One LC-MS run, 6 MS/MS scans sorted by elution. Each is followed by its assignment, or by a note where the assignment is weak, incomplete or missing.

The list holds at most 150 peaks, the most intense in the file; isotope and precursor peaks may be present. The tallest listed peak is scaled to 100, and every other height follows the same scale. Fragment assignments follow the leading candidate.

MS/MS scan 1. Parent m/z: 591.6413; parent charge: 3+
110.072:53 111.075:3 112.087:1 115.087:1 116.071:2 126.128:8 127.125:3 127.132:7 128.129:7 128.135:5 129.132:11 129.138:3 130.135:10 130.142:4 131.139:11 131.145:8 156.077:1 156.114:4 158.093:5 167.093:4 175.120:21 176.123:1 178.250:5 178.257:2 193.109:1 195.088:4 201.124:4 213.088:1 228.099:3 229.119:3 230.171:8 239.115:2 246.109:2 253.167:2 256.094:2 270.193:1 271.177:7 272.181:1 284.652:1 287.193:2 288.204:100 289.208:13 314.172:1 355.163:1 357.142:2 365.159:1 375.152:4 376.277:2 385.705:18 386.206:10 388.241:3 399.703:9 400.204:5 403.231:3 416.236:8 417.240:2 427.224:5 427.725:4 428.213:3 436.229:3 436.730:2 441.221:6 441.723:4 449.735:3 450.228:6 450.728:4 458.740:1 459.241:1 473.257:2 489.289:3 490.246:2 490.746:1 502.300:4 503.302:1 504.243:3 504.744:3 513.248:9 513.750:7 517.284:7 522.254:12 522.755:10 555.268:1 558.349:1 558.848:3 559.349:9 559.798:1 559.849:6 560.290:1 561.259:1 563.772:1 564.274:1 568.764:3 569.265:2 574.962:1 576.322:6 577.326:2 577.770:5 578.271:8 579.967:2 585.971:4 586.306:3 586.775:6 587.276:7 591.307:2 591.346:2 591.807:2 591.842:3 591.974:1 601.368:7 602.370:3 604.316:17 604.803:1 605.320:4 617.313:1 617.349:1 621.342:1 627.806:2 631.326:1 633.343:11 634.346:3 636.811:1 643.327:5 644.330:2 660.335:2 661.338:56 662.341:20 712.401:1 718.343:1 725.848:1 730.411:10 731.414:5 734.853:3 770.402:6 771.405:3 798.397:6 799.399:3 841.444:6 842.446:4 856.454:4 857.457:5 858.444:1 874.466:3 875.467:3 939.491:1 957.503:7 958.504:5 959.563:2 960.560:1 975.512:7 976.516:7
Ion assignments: none
Candidate: no confident match

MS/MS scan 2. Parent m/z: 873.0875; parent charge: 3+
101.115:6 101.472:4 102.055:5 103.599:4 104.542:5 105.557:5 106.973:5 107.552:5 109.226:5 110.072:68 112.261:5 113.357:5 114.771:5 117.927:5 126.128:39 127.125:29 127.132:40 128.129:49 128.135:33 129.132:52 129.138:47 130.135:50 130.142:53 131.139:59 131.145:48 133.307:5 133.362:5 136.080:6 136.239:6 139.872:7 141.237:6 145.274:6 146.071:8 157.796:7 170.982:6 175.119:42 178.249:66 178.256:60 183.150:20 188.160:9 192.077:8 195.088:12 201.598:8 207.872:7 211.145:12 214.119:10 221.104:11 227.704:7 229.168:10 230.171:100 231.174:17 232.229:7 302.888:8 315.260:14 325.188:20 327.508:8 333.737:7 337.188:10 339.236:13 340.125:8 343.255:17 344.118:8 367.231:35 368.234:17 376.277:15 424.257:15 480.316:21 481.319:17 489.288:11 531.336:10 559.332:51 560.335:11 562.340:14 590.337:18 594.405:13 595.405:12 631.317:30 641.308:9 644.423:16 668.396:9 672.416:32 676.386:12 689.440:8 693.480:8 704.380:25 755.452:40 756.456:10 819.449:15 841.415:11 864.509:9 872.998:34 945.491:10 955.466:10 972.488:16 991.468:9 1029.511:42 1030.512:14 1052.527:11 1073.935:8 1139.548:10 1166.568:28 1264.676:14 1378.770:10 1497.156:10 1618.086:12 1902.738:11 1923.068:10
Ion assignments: 175.119 [y1], 631.317 [y6], 972.488 [y9], 1029.511 [y10], 1166.568 [y11], 641.308 [y12(2+)], 343.255 [b1], 559.332 [b3], 672.416 [b4], 819.449 [b5], 841.415 [y8-NH3], 955.466 [y9-NH3], 755.452 [b5-CH4SO], 315.260 [a1], 531.336 [a3], 644.423 [a4], 214.119 [int(VGG)], 102.055 [immonium E], 110.072 [immonium H], 230.171 [cleaved tag], 126.128 [reporter ion], 127.125 [reporter ion], 127.132 [reporter ion], 128.129 [reporter ion], 128.135 [reporter ion], 129.132 [reporter ion], 129.138 [reporter ion], 130.135 [reporter ion], 130.142 [reporter ion], 131.139 [reporter ion], 131.145 [reporter ion], 231.174 [cleaved tag M+1], 560.335 [b3 M+1], 756.456 [b5-CH4SO M+1], 1030.512 [y10 M+1]
Candidate: [TMT6plex]-ISEIM[Oxidation]HTYDDHGNQVGGNIDR selected as M+1 [high]

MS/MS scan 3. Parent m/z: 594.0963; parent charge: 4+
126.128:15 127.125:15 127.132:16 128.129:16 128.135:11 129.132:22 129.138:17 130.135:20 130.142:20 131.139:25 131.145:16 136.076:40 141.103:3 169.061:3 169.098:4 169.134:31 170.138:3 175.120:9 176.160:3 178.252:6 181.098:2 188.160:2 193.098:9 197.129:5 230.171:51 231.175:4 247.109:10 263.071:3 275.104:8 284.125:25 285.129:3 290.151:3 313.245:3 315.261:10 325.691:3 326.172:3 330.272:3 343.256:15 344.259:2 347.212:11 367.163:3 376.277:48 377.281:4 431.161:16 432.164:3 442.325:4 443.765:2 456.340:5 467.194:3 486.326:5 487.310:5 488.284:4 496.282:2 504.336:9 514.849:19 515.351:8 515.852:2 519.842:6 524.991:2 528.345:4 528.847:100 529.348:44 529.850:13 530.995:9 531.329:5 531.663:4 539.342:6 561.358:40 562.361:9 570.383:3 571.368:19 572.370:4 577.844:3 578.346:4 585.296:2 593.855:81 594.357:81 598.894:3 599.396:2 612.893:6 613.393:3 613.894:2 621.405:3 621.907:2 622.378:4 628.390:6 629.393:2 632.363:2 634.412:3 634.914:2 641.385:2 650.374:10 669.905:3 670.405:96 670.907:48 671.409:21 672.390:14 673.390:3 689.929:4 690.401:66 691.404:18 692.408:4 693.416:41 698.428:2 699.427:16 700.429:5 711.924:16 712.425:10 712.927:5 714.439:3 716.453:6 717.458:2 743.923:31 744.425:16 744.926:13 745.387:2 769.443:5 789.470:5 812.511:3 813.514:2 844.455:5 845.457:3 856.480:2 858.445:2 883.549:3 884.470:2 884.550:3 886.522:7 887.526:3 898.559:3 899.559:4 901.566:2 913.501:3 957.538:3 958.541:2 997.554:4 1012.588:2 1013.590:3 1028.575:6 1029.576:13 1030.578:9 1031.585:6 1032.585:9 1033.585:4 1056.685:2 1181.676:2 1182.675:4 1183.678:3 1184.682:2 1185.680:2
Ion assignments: 376.277 [y1], 504.336 [y2], 561.358 [y3], 690.401 [y4], 789.470 [y5], 886.522 [y6], 443.765 [y6(2+)], 343.256 [b1], 456.340 [b2], 571.368 [b3], 628.390 [b4], 699.427 [b5], 1056.685 [b6], 528.847 [b6(2+)], 612.893 [b8(2+)], 670.405 [b9(2+)], 743.923 [b10(2+)], 486.326 [y2-H2O], 487.310 [y2-NH3], 672.390 [y4-H2O], 519.842 [b6-H2O(2+)], 315.261 [a1], 577.844 [parent-CH4SO(4+)], 141.103 [int(PA-CO)], 169.098 [int(PA)], 169.134 [int(PV-CO)], 197.129 [int(PV)], 263.071 [int(DM[Oxidation])], 284.125 [int(PAD)], 326.172 [int(PVE)], 431.161 [int(PADM[Oxidation])], 641.385 [int(K[TMT6plex]PAD)], 230.171 [cleaved tag], 126.128 [reporter ion], 127.125 [reporter ion], 127.132 [reporter ion], 128.129 [reporter ion], 128.135 [reporter ion], 129.132 [reporter ion], 129.138 [reporter ion], 130.135 [reporter ion], 130.142 [reporter ion], 131.139 [reporter ion], 131.145 [reporter ion], 170.138 [int(PV-CO) M+1], 231.175 [cleaved tag M+1], 285.129 [int(PAD) M+1], 344.259 [b1 M+1], 377.281 [y1 M+1], 432.164 [int(PADM[Oxidation]) M+1], 529.348 [b6(2+) M+1], 529.850 [b6(2+) M+2], 562.361 [y3 M+1], 572.370 [b3 M+1], 613.393 [b8(2+) M+1], 613.894 [b8(2+) M+2], 629.393 [b4 M+1], 670.907 [b9(2+) M+1], 671.409 [b9(2+) M+2], 673.390 [y4-H2O M+1], 691.404 [y4 M+1], 692.408 [y4 M+2], 700.429 [b5 M+1], 744.425 [b10(2+) M+1], 744.926 [b10(2+) M+2], 887.526 [y6 M+1]
Candidate: [TMT6plex]-ILDGAK[TMT6plex]PADM[Oxidation]PVEGQK[TMT6plex] selected as M+1 [high]

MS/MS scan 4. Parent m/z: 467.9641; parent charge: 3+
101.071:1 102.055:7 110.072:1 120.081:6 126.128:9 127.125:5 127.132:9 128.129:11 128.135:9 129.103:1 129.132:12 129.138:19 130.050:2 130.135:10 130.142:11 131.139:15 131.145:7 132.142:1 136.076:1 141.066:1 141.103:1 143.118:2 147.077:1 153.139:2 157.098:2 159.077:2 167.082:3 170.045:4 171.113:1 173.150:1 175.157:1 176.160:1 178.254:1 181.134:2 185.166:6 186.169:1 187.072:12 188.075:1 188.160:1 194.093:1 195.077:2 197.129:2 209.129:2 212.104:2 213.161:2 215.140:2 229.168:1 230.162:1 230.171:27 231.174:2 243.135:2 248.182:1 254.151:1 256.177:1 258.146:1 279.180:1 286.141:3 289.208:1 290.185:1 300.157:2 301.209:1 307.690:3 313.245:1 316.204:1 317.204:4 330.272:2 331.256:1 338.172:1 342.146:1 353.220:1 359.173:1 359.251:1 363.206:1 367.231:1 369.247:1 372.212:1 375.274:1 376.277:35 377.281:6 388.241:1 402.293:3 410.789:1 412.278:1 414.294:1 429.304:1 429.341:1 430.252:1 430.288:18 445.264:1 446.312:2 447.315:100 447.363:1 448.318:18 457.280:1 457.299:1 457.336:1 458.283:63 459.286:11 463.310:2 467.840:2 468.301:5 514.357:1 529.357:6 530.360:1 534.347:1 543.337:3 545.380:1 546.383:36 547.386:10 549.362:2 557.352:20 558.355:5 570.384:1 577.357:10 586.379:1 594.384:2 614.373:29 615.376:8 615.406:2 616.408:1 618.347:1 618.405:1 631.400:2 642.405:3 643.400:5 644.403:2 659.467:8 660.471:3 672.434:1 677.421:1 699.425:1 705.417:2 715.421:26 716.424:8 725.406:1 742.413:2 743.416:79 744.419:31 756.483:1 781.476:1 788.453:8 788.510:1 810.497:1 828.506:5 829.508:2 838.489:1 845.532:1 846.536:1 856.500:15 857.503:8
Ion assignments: 376.277 [y1], 447.315 [y2], 546.383 [y3], 659.467 [y4], 788.510 [y5], 845.532 [y6], 458.283 [b1], 557.352 [b2], 279.180 [b2(2+)], 614.373 [b3], 307.690 [b3(2+)], 743.416 [b4], 372.212 [b4(2+)], 856.500 [b5], 359.251 [y1-NH3], 429.304 [y2-H2O], 828.506 [y6-NH3], 725.406 [b4-H2O], 363.206 [b4-H2O(2+)], 838.489 [b5-H2O], 430.288 [a1], 529.357 [a2], 586.379 [a3], 715.421 [a4], 129.103 [int(VG-CO)], 143.118 [int(VA-CO)], 157.098 [int(VG)], 159.077 [int(GE-CO)], 171.113 [int(VA)], 185.166 [int(LV-CO)], 187.072 [int(GE)], 213.161 [int(LV)], 215.140 [int(EL-CO)], 243.135 [int(EL)], 286.141 [int(VGE)], 300.157 [int(GEL)], 102.055 [immonium E], 230.171 [cleaved tag], 126.128 [reporter ion], 127.125 [reporter ion], 127.132 [reporter ion], 128.129 [reporter ion], 128.135 [reporter ion], 129.132 [reporter ion], 129.138 [reporter ion], 130.135 [reporter ion], 130.142 [reporter ion], 131.139 [reporter ion], 131.145 [reporter ion], 132.142 [reporter ion M+1], 186.169 [int(LV-CO) M+1], 188.075 [int(GE) M+1], 231.174 [cleaved tag M+1], 377.281 [y1 M+1], 448.318 [y2 M+1], 459.286 [b1 M+1], 530.360 [a2 M+1], 547.386 [y3 M+1], 558.355 [b2 M+1], 615.376 [b3 M+1], 660.471 [y4 M+1], 716.424 [a4 M+1], 744.419 [b4 M+1], 829.508 [y6-NH3 M+1], 846.536 [y6 M+1], 857.503 [b5 M+1]
Candidate: [TMT6plex]-K[Succinyl]VGELVAK[TMT6plex] [fairly high]

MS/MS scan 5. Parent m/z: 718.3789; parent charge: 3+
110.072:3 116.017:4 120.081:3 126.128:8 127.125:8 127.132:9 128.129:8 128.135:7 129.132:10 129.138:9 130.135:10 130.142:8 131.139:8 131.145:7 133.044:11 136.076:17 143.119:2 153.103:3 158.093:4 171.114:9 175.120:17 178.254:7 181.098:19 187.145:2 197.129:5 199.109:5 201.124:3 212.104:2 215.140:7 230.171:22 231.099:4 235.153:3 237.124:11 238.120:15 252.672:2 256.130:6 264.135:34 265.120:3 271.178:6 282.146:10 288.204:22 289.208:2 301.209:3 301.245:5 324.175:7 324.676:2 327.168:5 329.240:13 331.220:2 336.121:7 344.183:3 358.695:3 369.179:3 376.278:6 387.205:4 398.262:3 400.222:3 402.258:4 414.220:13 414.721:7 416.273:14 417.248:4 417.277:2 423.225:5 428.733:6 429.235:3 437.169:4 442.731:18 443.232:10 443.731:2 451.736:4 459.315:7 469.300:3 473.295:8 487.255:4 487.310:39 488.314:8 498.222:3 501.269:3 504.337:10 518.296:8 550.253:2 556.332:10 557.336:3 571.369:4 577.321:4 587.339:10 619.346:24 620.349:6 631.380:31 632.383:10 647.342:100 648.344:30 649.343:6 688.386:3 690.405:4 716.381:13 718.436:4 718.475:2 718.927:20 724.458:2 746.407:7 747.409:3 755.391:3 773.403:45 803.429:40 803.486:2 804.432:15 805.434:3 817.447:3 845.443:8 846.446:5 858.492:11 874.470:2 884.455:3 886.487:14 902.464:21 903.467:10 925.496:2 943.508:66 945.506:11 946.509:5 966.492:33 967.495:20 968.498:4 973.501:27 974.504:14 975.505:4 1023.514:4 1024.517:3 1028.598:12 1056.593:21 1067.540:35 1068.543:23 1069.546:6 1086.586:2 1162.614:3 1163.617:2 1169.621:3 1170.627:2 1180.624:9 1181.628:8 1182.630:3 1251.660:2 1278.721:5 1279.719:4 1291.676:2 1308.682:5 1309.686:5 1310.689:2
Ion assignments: 175.120 [y1], 288.204 [y2], 417.248 [y3], 518.296 [y4], 631.380 [y5], 746.407 [y6], 803.429 [y7], 966.492 [y8], 1067.540 [y9], 1180.624 [y10], 1251.660 [y11], 1308.682 [y12], 329.240 [b1], 416.273 [b2], 487.310 [b3], 647.342 [b4], 845.443 [b6], 902.464 [b7], 973.501 [b8], 1086.586 [b9], 158.093 [y1-NH3], 271.178 [y2-NH3], 400.222 [y3-NH3], 501.269 [y4-NH3], 1162.614 [y10-H2O], 398.262 [b2-H2O], 469.300 [b3-H2O], 884.455 [b7-H2O], 1169.621 [b10-H2O], 301.245 [a1], 459.315 [a3], 619.346 [a4], 817.447 [a6], 874.470 [a7], 945.506 [a8], 171.114 [int(PT-CO)], 181.098 [int(PT-H2O)], 187.145 [int(LT-CO)], 197.129 [int(LT-H2O)], 199.109 [int(PT)], 215.140 [int(LT)], 231.099 [int(TE)], 237.124 [int(TY-CO)], 238.120 [int(PTG-H2O)], 256.130 [int(PTG)], 265.120 [int(TY)], 327.168 [int(PTGA)], 336.121 [int(YGD)], 344.183 [int(ITE)], 437.169 [int(TYGD)], 133.044 [immonium C(cam)], 136.076 [immonium Y], 230.171 [cleaved tag], 126.128 [reporter ion], 127.125 [reporter ion], 127.132 [reporter ion], 128.129 [reporter ion], 128.135 [reporter ion], 129.132 [reporter ion], 129.138 [reporter ion], 130.135 [reporter ion], 130.142 [reporter ion], 131.139 [reporter ion], 131.145 [reporter ion], 289.208 [y2 M+1], 417.277 [b2 M+1], 488.314 [b3 M+1], 620.349 [a4 M+1], 632.383 [y5 M+1], 648.344 [b4 M+1], 649.343 [b4 M+2], 747.409 [y6 M+1], 804.432 [y7 M+1], 805.434 [y7 M+2], 846.446 [b6 M+1], 903.467 [b7 M+1], 946.509 [a8 M+1], 967.495 [y8 M+1], 968.498 [y8 M+2], 974.504 [b8 M+1], 975.505 [b8 M+2], 1068.543 [y9 M+1], 1069.546 [y9 M+2], 1163.617 [y10-H2O M+1], 1170.627 [b10-H2O M+1], 1181.628 [y10 M+1], 1182.630 [y10 M+2], 1309.686 [y12 M+1], 1310.689 [y12 M+2]
Candidate: [TMT6plex]-VSAC[Carbamidomethyl]PTGALTYGDITELR [high]

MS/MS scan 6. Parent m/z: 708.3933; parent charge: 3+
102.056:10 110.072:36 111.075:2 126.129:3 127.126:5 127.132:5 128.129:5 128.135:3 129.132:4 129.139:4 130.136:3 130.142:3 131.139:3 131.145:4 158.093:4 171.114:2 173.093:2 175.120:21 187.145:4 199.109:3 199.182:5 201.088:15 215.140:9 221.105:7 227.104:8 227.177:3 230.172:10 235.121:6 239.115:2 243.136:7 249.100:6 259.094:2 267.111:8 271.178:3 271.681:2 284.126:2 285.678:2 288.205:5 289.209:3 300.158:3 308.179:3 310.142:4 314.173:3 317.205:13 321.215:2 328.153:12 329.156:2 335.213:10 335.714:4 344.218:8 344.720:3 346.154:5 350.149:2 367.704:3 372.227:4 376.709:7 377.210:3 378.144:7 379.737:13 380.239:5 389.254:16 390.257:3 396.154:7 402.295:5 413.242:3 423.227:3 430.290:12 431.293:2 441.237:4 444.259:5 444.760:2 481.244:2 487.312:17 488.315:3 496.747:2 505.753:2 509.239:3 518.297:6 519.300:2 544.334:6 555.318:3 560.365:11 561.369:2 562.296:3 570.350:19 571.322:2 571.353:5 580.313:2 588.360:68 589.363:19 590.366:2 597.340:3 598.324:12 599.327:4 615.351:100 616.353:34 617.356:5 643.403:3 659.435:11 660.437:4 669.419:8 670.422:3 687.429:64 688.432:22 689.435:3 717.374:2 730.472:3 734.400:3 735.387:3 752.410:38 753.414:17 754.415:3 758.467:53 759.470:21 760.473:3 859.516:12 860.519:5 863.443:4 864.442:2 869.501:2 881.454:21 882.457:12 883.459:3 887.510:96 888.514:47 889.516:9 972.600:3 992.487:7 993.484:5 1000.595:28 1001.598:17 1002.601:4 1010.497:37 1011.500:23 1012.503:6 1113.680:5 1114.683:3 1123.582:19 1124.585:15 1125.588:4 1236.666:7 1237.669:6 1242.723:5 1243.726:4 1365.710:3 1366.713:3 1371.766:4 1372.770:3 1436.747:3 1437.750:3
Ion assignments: 175.120 [y1], 288.205 [y2], 389.254 [y3], 518.297 [y4], 615.351 [y5], 308.179 [y5(2+)], 752.410 [y6], 376.709 [y6(2+)], 881.454 [y7], 1010.497 [y8], 505.753 [y8(2+)], 1123.582 [y9], 562.296 [y9(2+)], 1236.666 [y10], 1365.710 [y11], 1436.747 [y12], 317.205 [b1], 430.290 [b2], 487.312 [b3], 588.360 [b4], 687.429 [b5], 758.467 [b6], 887.510 [b7], 1000.595 [b8], 1113.680 [b9], 1242.723 [b10], 1371.766 [b11], 158.093 [y1-NH3], 271.178 [y2-NH3], 372.227 [y3-NH3], 597.340 [y5-H2O], 598.324 [y5-NH3], 734.400 [y6-H2O], 735.387 [y6-NH3], 367.704 [y6-H2O(2+)], 863.443 [y7-H2O], 992.487 [y8-H2O], 496.747 [y8-H2O(2+)], 570.350 [b4-H2O], 669.419 [b5-H2O], 869.501 [b7-H2O], 402.295 [a2], 560.365 [a4], 659.435 [a5], 730.472 [a6], 859.516 [a7], 972.600 [a8], 171.114 [int(IG)], 173.093 [int(AE-CO)], 187.145 [int(TL-CO)], 199.109 [int(PE-CO)], 199.182 [int(LI-CO)], 201.088 [int(AE)], 215.140 [int(TL)], 227.104 [int(PE)], 227.177 [int(LI)], 235.121 [int(HP)], 239.115 [int(EH-CO)], 243.136 [int(EL)], 249.100 [int(EH-H2O)], 259.094 [int(EE)], 267.111 [int(EH)], 300.158 [int(VAE)], 310.142 [int(PET-H2O)], 314.173 [int(AEL)], 328.153 [int(PET)], 378.144 [int(EEH-H2O)], 396.154 [int(EEH)], 413.242 [int(VAEL)], 441.237 [int(PETL)], 509.239 [int(IEEH)], 102.056 [immonium E], 110.072 [immonium H], 230.172 [cleaved tag], 126.129 [reporter ion], 127.126 [reporter ion], 127.132 [reporter ion], 128.129 [reporter ion], 128.135 [reporter ion], 129.132 [reporter ion], 129.139 [reporter ion], 130.136 [reporter ion], 130.142 [reporter ion], 131.139 [reporter ion], 131.145 [reporter ion], 111.075 [immonium H M+1], 329.156 [int(PET) M+1], 377.210 [y6(2+) M+1], 390.257 [y3 M+1], 431.293 [b2 M+1], 488.315 [b3 M+1], 519.300 [y4 M+1], 561.369 [a4 M+1], 571.353 [b4-H2O M+1], 589.363 [b4 M+1], 590.366 [b4 M+2], 599.327 [y5-NH3 M+1], 616.353 [y5 M+1], 617.356 [y5 M+2], 660.437 [a5 M+1], 670.422 [b5-H2O M+1], 688.432 [b5 M+1], 689.435 [b5 M+2], 753.414 [y6 M+1], 754.415 [y6 M+2], 759.470 [b6 M+1], 760.473 [b6 M+2], 860.519 [a7 M+1], 864.442 [y7-H2O M+1], 882.457 [y7 M+1], 883.459 [y7 M+2], 888.514 [b7 M+1], 889.516 [b7 M+2], 993.484 [y8-H2O M+1], 1001.598 [b8 M+1], 1002.601 [b8 M+2], 1011.500 [y8 M+1], 1012.503 [y8 M+2], 1114.683 [b9 M+1], 1124.585 [y9 M+1], 1125.588 [y9 M+2], 1237.669 [y10 M+1], 1243.726 [b10 M+1], 1366.713 [y11 M+1], 1372.770 [b11 M+1], 1437.750 [y12 M+1]
Candidate: [TMT6plex]-SIGTVAELIEEHPETLR [high]

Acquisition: Sample: Desulfitobacterium hafniense DCB-2. Sample details: strain: DCB-2; material: cells; extract: OFF-Gel peptide fraction; fraction: 02. Digestion: trypsin. The instrument was Orbitrap Fusion Lumos, and the fragmentation method was HCD.